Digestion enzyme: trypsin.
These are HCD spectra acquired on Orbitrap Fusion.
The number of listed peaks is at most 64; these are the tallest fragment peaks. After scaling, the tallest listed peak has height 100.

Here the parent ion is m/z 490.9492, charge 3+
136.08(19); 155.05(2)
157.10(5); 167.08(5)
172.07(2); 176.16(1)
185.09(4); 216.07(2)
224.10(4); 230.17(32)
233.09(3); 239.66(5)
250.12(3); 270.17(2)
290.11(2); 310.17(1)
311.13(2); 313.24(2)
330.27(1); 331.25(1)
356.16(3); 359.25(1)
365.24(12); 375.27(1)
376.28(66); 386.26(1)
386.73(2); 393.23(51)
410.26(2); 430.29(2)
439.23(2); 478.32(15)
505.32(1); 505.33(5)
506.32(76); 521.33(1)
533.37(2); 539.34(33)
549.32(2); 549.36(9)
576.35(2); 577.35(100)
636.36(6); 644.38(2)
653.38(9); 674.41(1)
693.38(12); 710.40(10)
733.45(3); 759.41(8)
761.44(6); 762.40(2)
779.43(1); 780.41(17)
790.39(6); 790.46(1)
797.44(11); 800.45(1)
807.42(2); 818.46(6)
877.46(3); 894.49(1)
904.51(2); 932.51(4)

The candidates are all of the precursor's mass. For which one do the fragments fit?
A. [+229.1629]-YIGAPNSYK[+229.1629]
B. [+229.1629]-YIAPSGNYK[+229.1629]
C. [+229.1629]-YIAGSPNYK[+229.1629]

Choose B, [+229.1629]-YIAPSGNYK[+229.1629]. Matched ions (b and y): 6 for A, 14 for B and 10 for C.

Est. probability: 99%
Peaks accounted for:
136.08,Imm-Y
157.10,PS-CO internal
167.08,PS-H2O internal
172.07,GN internal
185.09,PS internal
230.17,intact tag
270.17,y2^2+
356.16,PSGN internal
359.25,y1-NH3
365.24,a1
376.28,y1
393.23,b1
439.23,y6-NH3^2+
478.32,a2
506.32,b2
521.33,y2-H2O
539.34,y2
549.36,a3
577.35,b3
636.36,y3-NH3
653.38,y3
674.41,b4
693.38,y4-NH3
710.40,y4
733.45,a5
761.44,b5
779.43,y5-H2O
780.41,y5-NH3
790.46,a6
797.44,y5
800.45,b6-H2O
818.46,b6
877.46,y6-NH3
894.49,y6
904.51,a7
932.51,b7